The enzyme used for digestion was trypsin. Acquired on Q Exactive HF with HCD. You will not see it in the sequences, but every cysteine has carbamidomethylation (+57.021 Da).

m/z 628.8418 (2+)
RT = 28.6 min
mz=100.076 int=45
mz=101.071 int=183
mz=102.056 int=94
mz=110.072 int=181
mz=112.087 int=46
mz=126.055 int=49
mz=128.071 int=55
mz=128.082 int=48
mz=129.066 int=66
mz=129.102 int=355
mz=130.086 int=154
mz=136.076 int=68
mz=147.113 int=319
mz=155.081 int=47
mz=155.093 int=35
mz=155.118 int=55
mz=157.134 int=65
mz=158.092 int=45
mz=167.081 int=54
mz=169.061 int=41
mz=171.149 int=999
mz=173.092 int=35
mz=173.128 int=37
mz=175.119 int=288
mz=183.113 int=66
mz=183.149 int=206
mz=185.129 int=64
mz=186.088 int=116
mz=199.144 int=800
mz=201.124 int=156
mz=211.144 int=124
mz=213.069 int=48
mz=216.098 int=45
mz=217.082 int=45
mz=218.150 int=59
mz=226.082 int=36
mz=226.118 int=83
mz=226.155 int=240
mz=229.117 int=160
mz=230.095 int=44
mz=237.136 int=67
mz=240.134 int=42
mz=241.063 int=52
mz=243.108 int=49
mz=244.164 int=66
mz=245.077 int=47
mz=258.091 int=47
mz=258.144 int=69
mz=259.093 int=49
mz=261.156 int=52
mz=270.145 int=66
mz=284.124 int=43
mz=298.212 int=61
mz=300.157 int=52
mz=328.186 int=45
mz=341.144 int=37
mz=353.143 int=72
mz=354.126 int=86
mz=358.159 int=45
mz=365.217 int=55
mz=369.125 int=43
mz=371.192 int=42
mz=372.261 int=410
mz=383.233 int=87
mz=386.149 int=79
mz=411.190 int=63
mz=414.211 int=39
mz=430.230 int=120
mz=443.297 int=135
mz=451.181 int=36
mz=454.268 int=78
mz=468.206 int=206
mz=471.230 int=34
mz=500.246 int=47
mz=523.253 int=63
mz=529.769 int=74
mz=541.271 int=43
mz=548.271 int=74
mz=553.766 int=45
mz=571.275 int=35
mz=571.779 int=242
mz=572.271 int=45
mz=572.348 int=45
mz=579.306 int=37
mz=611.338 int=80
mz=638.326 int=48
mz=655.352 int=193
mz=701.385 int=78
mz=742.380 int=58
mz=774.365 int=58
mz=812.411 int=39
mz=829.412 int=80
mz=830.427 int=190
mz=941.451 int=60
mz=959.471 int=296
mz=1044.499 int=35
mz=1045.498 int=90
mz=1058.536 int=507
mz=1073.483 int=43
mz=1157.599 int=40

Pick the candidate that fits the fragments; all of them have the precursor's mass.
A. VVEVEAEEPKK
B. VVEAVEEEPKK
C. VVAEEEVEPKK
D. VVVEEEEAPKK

D. A count of matched b and y ions gives 10 for A, 8 for B, 8 for C and 12 for D.

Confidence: near certain, 99%
Assignments:
102.056 → immonium E
129.102 → y1-18
130.086 → y1-17
147.113 → y1
171.149 → a2
199.144 → b2
298.212 → b3
328.186 → internal VVE
358.159 → internal VEE
372.261 → y3
443.297 → y4
471.230 → y8-18^2
529.769 → y9^2
579.306 → y10^2
701.385 → y6
812.411 → y7-18
830.427 → y7
941.451 → y8-18
959.471 → y8
1058.536 → y9
1157.599 → y10
Another precursor seems to contribute: LADESSPSPAQR, charge 2, m/z 629.31; its peaks: y1 175.119, b2 185.129, b3 300.157, y6 655.352, y7 742.380, y8 829.412, y10 1073.483